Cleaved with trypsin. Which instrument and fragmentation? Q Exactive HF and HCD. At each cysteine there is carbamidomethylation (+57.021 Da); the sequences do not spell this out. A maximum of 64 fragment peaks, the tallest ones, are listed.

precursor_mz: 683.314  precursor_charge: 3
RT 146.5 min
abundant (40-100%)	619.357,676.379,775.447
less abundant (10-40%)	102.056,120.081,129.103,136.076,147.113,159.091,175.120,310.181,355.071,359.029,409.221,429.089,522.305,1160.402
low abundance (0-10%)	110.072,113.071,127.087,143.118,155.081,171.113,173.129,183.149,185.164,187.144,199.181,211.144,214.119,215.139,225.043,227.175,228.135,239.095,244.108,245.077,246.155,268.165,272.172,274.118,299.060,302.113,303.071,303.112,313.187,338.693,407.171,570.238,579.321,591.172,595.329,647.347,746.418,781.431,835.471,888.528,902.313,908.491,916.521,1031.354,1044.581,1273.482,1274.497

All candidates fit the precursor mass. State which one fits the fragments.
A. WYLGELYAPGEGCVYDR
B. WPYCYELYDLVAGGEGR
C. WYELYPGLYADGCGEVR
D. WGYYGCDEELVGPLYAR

(D)
How many b and y ions match? 1 for A, 1 for B, 1 for C and 17 for D.

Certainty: confident, 99%
Annotated peaks: imm. E 102.056 | int(GP-CO) 127.087 | imm. Y 136.076 | int(GP) 155.081 | imm. W 159.091 | y1 175.120 | int(PL-CO) 183.149 | int(PL) 211.144 | b2 244.108 | int(DE) 245.077 | y2 246.155 | int(GPL) 268.165 | y5 2+ 310.181 | y6 2+ 338.693 | b3 407.171 | y3 409.221 | y4 522.305 | b4 570.238 | y5 619.357 | y6 676.379 | y7 775.447 | y8 888.528 | b7 902.313 | b8 1031.354 | b9 1160.402 | b10 1273.482